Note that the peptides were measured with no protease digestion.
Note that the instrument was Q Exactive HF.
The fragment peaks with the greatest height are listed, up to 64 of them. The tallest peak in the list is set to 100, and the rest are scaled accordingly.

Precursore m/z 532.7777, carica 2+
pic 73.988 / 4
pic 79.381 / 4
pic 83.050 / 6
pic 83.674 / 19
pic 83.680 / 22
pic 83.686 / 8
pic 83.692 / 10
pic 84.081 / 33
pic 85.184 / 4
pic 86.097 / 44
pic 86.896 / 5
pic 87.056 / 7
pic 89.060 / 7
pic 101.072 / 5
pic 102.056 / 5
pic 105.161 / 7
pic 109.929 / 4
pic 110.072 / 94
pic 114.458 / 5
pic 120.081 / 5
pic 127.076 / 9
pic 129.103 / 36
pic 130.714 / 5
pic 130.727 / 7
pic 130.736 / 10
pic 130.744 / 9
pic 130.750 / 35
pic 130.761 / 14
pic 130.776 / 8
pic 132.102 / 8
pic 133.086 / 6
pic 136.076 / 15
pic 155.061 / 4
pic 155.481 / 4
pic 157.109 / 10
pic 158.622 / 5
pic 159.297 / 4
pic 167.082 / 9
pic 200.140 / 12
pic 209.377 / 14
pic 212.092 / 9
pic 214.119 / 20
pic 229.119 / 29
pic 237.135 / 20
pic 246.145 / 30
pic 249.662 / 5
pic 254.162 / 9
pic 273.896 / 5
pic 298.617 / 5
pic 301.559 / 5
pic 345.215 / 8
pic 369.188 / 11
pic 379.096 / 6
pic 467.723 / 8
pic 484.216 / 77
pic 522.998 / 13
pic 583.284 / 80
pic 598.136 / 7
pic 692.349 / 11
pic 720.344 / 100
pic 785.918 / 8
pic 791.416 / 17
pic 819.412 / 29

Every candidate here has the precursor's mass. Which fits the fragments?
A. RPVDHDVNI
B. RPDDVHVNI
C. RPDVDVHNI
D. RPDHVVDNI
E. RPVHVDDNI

B

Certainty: 0.99
Fragment matches: y1 132.102 | y2 246.145 | y3 345.215 | b2 254.162 | b3 369.188 | b4 484.216 | b5 583.284 | b6 720.344 | b7 819.412 | y2-NH3 229.119 | b2-NH3 237.135 | a6 692.349 | a7 791.416 | int VN 214.119 | imm. L/I 86.097 | imm. N 87.056 | imm. H 110.072